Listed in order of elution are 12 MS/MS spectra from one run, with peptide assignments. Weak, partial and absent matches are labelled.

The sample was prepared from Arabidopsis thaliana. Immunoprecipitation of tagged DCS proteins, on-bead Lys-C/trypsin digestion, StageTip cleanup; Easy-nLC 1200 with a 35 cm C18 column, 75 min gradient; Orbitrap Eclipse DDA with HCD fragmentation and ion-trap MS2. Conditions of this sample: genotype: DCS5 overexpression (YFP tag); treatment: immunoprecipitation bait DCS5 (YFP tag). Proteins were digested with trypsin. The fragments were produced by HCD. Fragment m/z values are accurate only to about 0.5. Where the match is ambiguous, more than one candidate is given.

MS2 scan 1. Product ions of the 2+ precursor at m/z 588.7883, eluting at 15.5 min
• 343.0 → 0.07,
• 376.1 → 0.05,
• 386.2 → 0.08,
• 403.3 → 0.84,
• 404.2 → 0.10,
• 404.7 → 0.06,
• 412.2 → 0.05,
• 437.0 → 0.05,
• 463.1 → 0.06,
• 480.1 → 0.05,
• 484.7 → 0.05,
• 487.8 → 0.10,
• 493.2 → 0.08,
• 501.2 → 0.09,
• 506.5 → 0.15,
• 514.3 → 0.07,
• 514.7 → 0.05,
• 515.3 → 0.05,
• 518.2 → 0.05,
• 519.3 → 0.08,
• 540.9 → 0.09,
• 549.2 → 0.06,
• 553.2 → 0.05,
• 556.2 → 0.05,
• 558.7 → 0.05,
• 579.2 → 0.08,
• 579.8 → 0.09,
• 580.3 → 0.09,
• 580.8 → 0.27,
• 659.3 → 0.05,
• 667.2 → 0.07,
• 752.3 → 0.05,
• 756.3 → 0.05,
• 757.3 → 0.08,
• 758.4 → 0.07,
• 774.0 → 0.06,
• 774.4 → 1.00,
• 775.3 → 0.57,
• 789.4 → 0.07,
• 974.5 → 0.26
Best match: unassigned

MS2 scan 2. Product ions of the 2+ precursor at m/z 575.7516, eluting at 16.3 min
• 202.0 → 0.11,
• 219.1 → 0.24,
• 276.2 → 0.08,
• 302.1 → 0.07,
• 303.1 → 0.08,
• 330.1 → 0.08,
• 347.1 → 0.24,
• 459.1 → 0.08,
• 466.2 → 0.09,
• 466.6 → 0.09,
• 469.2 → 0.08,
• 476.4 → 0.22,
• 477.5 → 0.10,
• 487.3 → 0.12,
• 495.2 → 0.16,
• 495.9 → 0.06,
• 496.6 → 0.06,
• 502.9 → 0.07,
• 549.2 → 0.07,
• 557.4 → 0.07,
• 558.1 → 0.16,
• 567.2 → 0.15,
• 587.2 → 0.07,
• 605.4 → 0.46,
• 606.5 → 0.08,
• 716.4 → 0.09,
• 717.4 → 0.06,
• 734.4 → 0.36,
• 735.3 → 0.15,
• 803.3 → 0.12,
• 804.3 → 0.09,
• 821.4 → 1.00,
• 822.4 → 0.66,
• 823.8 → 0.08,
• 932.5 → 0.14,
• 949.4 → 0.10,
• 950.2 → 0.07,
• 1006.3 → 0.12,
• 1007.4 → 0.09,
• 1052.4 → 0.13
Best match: no peptide assigned

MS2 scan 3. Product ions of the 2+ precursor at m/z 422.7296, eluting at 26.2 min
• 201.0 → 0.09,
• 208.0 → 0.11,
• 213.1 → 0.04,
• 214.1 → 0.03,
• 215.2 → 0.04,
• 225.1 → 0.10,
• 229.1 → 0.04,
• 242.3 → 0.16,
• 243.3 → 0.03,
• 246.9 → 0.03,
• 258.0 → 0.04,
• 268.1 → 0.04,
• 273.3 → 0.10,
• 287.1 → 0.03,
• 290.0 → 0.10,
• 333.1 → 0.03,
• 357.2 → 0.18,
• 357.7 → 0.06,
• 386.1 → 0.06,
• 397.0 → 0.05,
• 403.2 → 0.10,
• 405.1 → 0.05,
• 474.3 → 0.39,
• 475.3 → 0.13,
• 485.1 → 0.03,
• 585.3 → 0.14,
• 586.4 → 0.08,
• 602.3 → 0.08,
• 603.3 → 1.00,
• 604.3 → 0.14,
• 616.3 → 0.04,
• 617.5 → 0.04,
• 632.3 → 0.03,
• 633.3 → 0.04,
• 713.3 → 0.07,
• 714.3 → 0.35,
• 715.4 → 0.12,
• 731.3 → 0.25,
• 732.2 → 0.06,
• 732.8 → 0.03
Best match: LQEAIDR
How sure: highly likely, 90%
Alternative assignments: none in contention
Peak identities: 225.1 (b2-17) | 242.3 (b2) | 290.0 (y2) | 357.2 (y6-18^2+) | 386.1 (y3-17) | 403.2 (y3) | 474.3 (y4) | 475.3 (y4 isotope) | 585.3 (y5-18) | 603.3 (y5) | 604.3 (y5 isotope) | 713.3 (y6-18) | 714.3 (y6-17) | 715.4 (y6-17 isotope) | 731.3 (y6) | 732.2 (y6 isotope)

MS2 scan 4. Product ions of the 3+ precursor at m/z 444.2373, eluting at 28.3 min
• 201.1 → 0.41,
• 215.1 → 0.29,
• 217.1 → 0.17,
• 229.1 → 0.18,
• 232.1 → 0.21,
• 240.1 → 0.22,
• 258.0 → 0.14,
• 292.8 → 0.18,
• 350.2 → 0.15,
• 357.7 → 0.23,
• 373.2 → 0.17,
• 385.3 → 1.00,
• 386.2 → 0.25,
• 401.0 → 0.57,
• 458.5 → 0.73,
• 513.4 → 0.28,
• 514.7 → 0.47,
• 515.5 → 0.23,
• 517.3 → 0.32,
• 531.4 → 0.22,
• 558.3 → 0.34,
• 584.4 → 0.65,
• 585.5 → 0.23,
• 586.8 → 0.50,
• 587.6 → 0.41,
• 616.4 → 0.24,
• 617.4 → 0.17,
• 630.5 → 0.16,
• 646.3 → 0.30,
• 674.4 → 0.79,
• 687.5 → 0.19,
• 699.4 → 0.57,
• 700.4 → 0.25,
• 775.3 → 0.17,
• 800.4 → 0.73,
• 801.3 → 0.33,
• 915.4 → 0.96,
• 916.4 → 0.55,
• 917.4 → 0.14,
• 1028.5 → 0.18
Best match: ASIEIDNGVREK
How sure: about even, 45%
Alternative assignments: none in contention
Peak identities: 373.2 (a4) | 401.0 (b8^2+) | 513.4 (y4-18) | 531.4 (y4) | 586.8 (y10^2+) | 630.5 (y11^2+) | 800.4 (b8) | 801.3 (b8 isotope)

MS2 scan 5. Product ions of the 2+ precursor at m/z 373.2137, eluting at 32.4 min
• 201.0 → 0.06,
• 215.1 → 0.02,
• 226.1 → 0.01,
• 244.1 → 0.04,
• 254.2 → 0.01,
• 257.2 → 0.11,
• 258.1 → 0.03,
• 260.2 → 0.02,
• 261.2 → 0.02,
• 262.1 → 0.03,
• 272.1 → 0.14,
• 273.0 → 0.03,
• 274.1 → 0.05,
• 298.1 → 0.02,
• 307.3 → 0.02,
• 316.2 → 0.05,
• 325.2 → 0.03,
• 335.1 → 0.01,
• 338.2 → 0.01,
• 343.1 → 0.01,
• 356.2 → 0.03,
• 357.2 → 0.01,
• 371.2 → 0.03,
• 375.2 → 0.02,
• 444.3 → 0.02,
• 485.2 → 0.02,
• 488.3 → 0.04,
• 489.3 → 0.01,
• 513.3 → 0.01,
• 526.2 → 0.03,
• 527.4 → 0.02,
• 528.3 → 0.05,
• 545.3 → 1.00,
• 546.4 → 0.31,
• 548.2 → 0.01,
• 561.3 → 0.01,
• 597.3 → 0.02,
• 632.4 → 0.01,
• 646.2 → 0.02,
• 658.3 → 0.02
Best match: SLGNLNK
How sure: more likely than not, 65%
Alternative assignments: none in contention
Peak identities: 201.0 (b2) | 244.1 (y2-17) | 258.1 (b3) | 261.2 (y2) | 356.2 (y3-18) | 485.2 (b5) | 488.3 (y4) | 489.3 (y4 isotope) | 528.3 (y5-17) | 545.3 (y5) | 546.4 (y5 isotope) | 658.3 (y6)

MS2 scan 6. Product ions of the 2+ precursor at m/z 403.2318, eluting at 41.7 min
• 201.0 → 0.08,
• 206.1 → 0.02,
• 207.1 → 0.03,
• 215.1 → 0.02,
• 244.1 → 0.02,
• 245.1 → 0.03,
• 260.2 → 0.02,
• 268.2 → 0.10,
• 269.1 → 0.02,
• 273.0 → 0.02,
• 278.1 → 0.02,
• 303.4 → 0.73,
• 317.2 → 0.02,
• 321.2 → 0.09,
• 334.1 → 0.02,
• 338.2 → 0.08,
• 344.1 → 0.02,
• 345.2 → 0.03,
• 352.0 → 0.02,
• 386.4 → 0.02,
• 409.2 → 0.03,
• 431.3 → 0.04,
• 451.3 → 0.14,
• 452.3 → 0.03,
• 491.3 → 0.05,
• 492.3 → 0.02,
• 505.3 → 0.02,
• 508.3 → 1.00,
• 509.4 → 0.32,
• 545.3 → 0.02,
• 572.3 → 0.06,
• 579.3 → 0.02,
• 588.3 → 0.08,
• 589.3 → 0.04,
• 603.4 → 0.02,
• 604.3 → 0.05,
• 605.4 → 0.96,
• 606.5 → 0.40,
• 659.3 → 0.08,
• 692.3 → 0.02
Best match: LSPGIYR
How sure: highly likely, 90%
Alternative assignments: none in contention
Peak identities: 201.0 (b2) | 303.4 (y5^2+) | 321.2 (y2-17) | 338.2 (y2) | 451.3 (y3) | 452.3 (y3 isotope) | 491.3 (y4-17) | 492.3 (y4-17 isotope) | 508.3 (y4) | 509.4 (y4 isotope) | 588.3 (y5-17) | 589.3 (y5-17 isotope) | 605.4 (y5) | 606.5 (y5 isotope)

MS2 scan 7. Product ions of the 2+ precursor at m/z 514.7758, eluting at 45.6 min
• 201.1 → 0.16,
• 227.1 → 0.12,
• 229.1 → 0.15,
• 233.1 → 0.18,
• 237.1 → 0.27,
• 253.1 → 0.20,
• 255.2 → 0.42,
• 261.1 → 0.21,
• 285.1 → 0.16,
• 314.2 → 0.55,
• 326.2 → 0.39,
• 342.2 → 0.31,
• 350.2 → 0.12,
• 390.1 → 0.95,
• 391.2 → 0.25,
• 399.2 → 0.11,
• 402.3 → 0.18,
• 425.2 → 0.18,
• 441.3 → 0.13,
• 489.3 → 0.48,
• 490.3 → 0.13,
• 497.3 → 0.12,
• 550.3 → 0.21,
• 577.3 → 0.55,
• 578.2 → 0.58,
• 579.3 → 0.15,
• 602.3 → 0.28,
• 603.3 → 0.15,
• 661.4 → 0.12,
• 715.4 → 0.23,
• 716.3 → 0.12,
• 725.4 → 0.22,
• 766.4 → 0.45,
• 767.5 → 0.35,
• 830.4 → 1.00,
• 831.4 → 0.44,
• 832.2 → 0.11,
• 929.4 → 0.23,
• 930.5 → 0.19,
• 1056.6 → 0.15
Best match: no peptide assigned

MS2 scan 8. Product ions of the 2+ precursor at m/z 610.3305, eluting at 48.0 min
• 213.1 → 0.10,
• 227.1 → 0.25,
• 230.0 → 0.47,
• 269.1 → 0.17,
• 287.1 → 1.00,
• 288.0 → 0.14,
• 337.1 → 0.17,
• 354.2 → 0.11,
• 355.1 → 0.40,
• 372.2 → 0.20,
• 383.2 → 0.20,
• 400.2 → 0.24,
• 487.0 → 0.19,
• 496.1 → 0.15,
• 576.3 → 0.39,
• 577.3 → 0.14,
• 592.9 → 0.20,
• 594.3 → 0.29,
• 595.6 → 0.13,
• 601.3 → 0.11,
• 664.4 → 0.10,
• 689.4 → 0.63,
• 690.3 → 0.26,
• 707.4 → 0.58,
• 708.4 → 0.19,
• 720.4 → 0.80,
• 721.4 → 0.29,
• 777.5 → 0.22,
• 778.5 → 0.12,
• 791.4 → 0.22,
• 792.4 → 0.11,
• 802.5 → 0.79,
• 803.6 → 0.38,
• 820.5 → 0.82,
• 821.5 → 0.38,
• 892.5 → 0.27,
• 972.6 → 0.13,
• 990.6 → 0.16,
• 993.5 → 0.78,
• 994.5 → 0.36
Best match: unassigned

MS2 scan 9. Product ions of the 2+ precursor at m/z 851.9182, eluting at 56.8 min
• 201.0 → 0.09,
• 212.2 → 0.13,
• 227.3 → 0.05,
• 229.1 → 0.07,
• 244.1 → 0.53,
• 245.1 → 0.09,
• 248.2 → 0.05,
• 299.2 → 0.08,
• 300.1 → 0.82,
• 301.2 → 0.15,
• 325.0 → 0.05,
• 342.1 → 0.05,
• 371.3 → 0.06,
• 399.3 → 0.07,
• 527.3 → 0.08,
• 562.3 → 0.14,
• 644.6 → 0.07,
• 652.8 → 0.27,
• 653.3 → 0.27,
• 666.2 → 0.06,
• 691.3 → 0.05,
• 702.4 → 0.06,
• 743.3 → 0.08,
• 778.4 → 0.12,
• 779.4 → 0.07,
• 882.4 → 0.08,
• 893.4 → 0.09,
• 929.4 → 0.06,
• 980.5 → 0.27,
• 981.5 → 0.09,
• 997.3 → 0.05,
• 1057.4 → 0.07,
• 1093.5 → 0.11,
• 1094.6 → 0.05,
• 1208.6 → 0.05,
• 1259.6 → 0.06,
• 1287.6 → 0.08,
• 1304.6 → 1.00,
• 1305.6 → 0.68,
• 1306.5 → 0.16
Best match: no confident match

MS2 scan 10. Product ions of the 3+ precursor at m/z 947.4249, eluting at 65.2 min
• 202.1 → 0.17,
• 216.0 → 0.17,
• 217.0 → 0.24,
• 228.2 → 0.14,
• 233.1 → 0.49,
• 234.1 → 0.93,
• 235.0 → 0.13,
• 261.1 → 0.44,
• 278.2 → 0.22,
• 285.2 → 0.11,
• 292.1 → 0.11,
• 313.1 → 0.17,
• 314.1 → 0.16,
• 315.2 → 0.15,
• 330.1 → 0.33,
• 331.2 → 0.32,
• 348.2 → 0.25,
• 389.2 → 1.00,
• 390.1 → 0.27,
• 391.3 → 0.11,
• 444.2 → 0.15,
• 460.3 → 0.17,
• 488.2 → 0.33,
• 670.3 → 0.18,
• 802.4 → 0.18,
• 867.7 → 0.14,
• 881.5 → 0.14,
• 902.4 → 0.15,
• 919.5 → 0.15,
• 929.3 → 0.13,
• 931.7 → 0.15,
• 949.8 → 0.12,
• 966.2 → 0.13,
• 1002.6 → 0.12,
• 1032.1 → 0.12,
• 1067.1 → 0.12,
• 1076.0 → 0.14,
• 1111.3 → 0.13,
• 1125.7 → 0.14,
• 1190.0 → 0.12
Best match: not identified

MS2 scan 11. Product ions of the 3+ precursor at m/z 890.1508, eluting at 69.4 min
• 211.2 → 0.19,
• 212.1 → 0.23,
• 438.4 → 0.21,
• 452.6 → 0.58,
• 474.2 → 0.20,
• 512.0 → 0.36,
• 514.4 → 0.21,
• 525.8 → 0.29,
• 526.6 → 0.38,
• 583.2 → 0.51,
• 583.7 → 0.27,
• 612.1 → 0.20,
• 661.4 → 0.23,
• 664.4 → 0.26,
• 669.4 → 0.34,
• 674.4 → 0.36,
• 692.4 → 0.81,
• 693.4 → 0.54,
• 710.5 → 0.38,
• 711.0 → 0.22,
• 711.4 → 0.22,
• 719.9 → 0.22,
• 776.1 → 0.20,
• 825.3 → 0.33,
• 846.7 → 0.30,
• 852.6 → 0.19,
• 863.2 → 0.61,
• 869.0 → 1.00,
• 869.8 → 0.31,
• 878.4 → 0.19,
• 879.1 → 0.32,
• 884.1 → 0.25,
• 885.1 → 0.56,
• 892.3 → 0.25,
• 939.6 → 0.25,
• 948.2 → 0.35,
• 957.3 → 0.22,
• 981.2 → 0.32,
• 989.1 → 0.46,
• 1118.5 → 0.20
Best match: unidentified

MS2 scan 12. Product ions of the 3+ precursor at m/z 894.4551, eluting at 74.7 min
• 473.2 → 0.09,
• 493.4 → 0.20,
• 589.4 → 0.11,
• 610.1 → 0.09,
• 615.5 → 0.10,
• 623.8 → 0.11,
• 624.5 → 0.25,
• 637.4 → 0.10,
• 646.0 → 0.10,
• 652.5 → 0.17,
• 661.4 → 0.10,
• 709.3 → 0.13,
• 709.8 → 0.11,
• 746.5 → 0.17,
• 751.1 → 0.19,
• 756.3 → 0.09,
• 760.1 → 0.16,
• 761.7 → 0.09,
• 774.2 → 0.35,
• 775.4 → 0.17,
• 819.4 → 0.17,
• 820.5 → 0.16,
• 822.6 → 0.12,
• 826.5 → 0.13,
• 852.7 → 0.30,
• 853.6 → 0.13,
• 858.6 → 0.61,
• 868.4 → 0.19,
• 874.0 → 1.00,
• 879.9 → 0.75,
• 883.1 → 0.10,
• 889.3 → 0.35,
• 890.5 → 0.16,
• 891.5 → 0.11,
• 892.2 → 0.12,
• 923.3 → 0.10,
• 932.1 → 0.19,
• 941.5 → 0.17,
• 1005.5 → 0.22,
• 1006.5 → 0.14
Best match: unknown